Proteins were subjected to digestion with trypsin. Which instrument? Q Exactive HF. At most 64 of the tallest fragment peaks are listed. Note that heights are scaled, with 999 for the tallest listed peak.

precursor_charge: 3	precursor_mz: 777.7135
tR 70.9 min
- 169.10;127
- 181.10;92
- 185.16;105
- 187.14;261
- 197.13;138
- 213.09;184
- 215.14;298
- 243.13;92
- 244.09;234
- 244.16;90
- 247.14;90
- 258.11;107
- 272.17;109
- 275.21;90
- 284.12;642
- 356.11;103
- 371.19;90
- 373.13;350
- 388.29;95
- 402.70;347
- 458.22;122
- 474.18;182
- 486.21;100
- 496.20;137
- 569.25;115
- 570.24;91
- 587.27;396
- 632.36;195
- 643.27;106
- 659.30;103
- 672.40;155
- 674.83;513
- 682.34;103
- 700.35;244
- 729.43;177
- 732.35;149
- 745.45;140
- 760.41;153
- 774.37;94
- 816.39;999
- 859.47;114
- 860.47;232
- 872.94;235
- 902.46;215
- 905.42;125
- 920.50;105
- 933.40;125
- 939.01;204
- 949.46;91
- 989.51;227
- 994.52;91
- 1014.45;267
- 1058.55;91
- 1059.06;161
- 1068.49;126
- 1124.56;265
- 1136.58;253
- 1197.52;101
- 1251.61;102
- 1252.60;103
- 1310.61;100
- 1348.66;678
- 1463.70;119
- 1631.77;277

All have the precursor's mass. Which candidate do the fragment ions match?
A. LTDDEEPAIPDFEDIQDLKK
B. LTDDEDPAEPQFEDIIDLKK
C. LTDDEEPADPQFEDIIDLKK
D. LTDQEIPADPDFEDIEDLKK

Result: D, LTDQEIPADPDFEDIEDLKK. Per candidate, the matched b and y ions number 4 for A, 3 for B, 3 for C and 19 for D.

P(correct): 0.99
Annotated peaks: 275.21 = y2 | 388.29 = y3 | 632.36 = y5 | 745.45 = y6 | 860.47 = y7 | 989.51 = y8 | 1136.58 = y9 | 1251.61 = y10 | 1348.66 = y11 | 674.83 = y11(2+) | 1463.70 = y12 | 732.35 = y12(2+) | 1631.77 = y14 | 816.39 = y14(2+) | 872.94 = y15(2+) | 215.14 = b2 | 458.22 = b4 | 587.27 = b5 | 700.35 = b6 | 197.13 = b2-18 | 569.25 = b5-18 | 570.24 = b5-17 | 682.34 = b6-18 | 187.14 = a2 | 169.10 = internal PA | 213.09 = internal DP | 243.13 = internal EI | 244.09 = internal DQ | 258.11 = internal QE | 284.12 = internal PAD | 373.13 = internal DQE | 474.18 = internal TDQE | 496.20 = internal PADPD | 643.27 = internal PADPDF